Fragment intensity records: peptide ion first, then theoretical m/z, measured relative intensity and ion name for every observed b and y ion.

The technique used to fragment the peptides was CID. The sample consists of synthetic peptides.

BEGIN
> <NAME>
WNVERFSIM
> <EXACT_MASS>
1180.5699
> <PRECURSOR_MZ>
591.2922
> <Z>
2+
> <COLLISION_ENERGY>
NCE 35
m/z  Abundance  Annotation
263.142  21  y2
301.130  38  b2
327.176  1  y5++
343.174  2  b5++
350.174  2  y3
400.198  19  b3
416.709  2  b6++
441.231  2  y7++
460.225  19  b7++
497.243  8  y4
498.253  2  y8++
516.767  100  b8++
529.241  13  b4
653.344  22  y5
685.342  20  b5
782.387  59  y6
832.410  15  b6
881.455  80  y7
919.442  44  b7
995.498  11  y8
1032.526  72  b8
END

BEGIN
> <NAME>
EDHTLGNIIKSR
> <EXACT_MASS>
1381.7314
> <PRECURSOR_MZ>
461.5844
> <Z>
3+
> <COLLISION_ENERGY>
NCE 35
m/z  Abundance  Annotation
175.119  4  y1
242.095  1  b4++
245.077  4  b2
252.169  14  y4++
262.151  16  y2
308.711  5  y5++
327.148  1  b6++
382.136  14  b3
384.170  2  b7++
390.246  73  y3
394.243  46  y7++
440.712  12  b8++
450.785  57  y8++
483.183  5  b4
497.254  2  b9++
501.309  100  y9++
503.330  52  y4
561.301  11  b10++
569.838  26  y10++
596.267  5  b5
604.817  3  b11++
616.414  4  y5
627.352  13  y11++
653.289  2  b6
730.457  1  y6
767.332  11  b7
787.478  2  y7
880.416  9  b8
900.562  1  y8
993.500  1  b9
1001.610  1  y9
END

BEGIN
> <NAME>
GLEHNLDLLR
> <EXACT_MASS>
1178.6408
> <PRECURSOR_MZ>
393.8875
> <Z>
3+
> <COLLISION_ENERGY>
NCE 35
m/z  Abundance  Annotation
144.605  1  y2++
171.113  15  b2
175.119  4  y1
201.147  4  y3++
258.661  2  y4++
276.132  1  b5++
288.203  15  y2
300.155  1  b3
315.203  3  y5++
332.674  13  b6++
401.287  26  y3
437.214  1  b4
440.754  3  y7++
446.730  5  b8++
503.272  1  b9++
505.275  100  y8++
516.314  24  y4
551.257  4  b5
561.817  1  y9++
629.398  1  y5
664.341  2  b6
743.441  1  y6
779.368  3  b7
892.452  1  b8
END

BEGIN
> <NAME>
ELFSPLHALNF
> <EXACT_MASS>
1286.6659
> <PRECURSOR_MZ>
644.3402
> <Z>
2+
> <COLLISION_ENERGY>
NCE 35
m/z  Abundance  Annotation
243.134  12  b2
280.129  39  y2
301.158  1  y5++
357.700  1  y6++
390.202  6  b3
393.213  2  y3
406.227  3  y7++
448.237  3  b8++
449.743  5  y8++
464.250  4  y4
477.234  8  b4
523.277  31  y9++
561.801  100  b10++
574.287  5  b5
579.819  9  y10++
601.309  13  y5
687.371  3  b6
714.393  1  y6
811.446  54  y7
824.430  5  b7
895.467  5  b8
898.478  35  y8
1008.551  55  b9
1045.547  24  y9
1122.594  19  b10
1158.631  1  y10
END

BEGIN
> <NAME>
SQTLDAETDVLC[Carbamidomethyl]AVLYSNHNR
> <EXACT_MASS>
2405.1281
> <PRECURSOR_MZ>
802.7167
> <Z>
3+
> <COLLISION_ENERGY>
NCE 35
m/z  Abundance  Annotation
289.162  1  y2
314.152  1  y5++
317.146  3  b3
395.683  1  y6++
426.221  1  y3
430.230  1  b4
452.225  1  y7++
501.759  1  y8++
537.278  1  y9++
540.264  1  y4
545.257  2  b5
616.294  2  b6
617.293  1  y10++
627.296  2  y5
673.835  1  y11++
723.370  3  y12++
745.336  1  b7
780.883  7  y13++
831.407  13  y14++
846.384  1  b8
895.928  22  y15++
903.443  2  y7
931.447  31  y16++
961.411  1  b9
988.960  69  y17++
1002.512  1  y8
1045.502  54  y18++
1059.494  1  b19++
1060.479  1  b10
1073.549  1  y9
1096.026  100  y19++
1116.516  1  b20++
1160.055  1  y20++
1173.563  1  b11
1233.579  1  y10
1333.594  1  b12
1346.663  1  y11
1404.631  1  b13
1445.732  1  y12
1503.700  1  b14
1560.759  1  y13
1616.784  1  b15
1661.806  1  y14
END

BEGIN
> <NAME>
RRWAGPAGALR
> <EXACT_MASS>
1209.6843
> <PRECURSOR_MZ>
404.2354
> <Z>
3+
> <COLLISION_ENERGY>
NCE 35
m/z  Abundance  Annotation
157.108  10  b2++
175.119  58  y1
180.124  1  y3++
208.634  3  y4++
244.153  1  y5++
250.148  8  b3++
285.667  6  b4++
288.203  8  y2
292.679  47  y6++
313.210  13  b2
314.177  19  b5++
321.190  7  y7++
356.709  2  y8++
359.240  14  y3
362.704  12  b6++
416.262  66  y4
426.733  16  b8++
462.252  100  b9++
487.299  50  y5
518.794  96  b10++
527.799  38  y10++
570.326  18  b4
584.352  27  y6
627.347  1  b5
641.373  14  y7
712.410  6  y8
724.400  1  b6
795.437  1  b7
852.459  1  b8
898.489  4  y9
923.496  1  b9
END

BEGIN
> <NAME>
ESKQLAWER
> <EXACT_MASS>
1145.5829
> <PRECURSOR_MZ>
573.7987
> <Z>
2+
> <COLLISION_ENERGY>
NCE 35
m/z  Abundance  Annotation
175.119  11  y1
217.082  1  b2
237.121  3  b4++
281.143  1  y4++
304.162  20  y2
329.182  1  b6++
337.685  1  y5++
345.177  5  b3
401.714  2  y6++
422.222  2  b7++
465.761  61  y7++
473.235  12  b4
490.241  63  y3
509.277  53  y8++
561.278  64  y4
586.320  4  b5
657.357  6  b6
674.362  100  y5
802.421  96  y6
843.436  6  b7
930.516  5  y7
972.479  7  b8
1017.548  1  y8
END

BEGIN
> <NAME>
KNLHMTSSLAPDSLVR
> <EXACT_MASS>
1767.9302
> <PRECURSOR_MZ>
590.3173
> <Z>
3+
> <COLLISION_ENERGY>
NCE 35
m/z  Abundance  Annotation
175.119  1  y1
194.139  1  y3++
243.145  1  b2
247.148  1  b4++
274.187  1  y2
295.169  1  y5++
343.695  22  y6++
356.229  1  b3
363.192  2  b6++
379.214  5  y7++
387.271  1  y3
406.708  2  b7++
435.756  1  y8++
450.224  3  b8++
474.303  8  y4
479.272  2  y9++
493.288  7  b4
506.766  27  b9++
542.284  100  b10++
573.312  6  y11++
590.811  1  b11++
624.329  2  b5
638.832  1  y12++
648.324  2  b12++
686.383  64  y6
691.840  2  b13++
707.361  2  y13++
725.376  2  b6
757.420  18  y7
812.408  4  b7
820.925  11  y15++
870.504  2  y8
899.440  1  b8
957.536  1  y9
1012.524  3  b9
1044.568  1  y10
1083.562  6  b10
1145.616  1  y11
1276.657  1  y12
END